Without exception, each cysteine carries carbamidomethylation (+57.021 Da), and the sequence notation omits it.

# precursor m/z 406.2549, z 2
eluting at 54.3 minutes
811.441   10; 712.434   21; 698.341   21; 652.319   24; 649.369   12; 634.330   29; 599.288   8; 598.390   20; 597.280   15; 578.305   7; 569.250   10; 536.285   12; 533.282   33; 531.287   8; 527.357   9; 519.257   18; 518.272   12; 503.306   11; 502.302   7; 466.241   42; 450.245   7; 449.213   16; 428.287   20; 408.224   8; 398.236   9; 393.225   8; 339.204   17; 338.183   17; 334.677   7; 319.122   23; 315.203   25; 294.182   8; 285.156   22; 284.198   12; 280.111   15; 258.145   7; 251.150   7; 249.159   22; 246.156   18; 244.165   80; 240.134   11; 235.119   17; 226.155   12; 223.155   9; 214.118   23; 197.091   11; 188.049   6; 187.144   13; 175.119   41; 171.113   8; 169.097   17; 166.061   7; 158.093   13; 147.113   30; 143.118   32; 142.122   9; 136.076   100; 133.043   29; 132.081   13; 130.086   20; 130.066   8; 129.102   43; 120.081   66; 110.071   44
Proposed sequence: VNAVIAPK
Chance of being right: 99%
PTMs: none
Theoretical neutral mass: 810.4963 Da
Precursor error: -1.3 ppm
Share of listed intensity explained: 28%
Backbone bonds with an ion: 7 of 7
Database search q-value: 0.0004
Source protein: Structural maintenance of chromosomes protein 5 (Smc5, Q8CG46)
Position in protein: 535-542
Order not shown by the fragments: none
Explained peaks: y(1) = 147.113 | y(2) = 244.165 | y(3) = 315.203 | y(4) = 428.287 | y(5) = 527.357 | y(6) = 598.390 | y(7) = 712.434 | b(2) = 214.118 | b(3) = 285.156 | y(1)-H2O = 129.102 | y(1)-NH3 = 130.086 | y(2)-H2O = 226.155 | b(2)-NH3 = 197.091 | internal-AVI = 284.198 | internal-NAVI = 398.236

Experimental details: Species: Mus musculus. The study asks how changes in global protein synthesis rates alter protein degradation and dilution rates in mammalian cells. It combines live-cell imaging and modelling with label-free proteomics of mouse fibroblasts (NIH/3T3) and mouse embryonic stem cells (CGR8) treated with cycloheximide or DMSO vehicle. Peptides were produced with trypsin as the protease. MS2 spectra: HCD, acquired on Orbitrap Exploris 480.